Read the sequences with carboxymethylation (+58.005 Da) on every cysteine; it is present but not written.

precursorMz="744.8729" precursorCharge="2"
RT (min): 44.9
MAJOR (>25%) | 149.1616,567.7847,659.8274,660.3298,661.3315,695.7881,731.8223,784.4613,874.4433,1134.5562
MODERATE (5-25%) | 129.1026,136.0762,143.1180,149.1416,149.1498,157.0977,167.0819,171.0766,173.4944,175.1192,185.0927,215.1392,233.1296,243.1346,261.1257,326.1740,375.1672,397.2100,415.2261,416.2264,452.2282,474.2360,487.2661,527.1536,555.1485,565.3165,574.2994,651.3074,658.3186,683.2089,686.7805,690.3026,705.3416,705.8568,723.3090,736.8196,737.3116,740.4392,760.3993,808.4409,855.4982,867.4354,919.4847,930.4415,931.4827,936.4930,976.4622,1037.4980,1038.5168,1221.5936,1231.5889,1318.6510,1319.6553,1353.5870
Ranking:
  GLPSPYNVSSAPGSR (0.99)
Theoretical neutral mass: 1487.7369 Da
Cleavages seen: 11 of 14
Order not fixed by the main ion series: G1-L2, P12-S14
Matched peaks:
175.12,y1
416.23,y4
487.27,y5
574.30,y6
661.33,y7
760.40,y8
874.44,y9
1037.50,y10
1134.56,y11
567.78,y11^2
1221.59,y12
1318.65,y13
659.83,y13^2
651.31,y13-NH3^2
143.12,a2
375.17,PYN internal
474.24,PYNV internal
136.08,immonium Y
1319.66,y13 13C

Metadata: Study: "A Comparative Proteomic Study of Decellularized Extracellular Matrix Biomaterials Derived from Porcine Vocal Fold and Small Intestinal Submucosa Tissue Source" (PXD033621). Sample origin: Sus scrofa. The peptides result from digestion with trypsin. What were the spectra measured on? Orbitrap Fusion.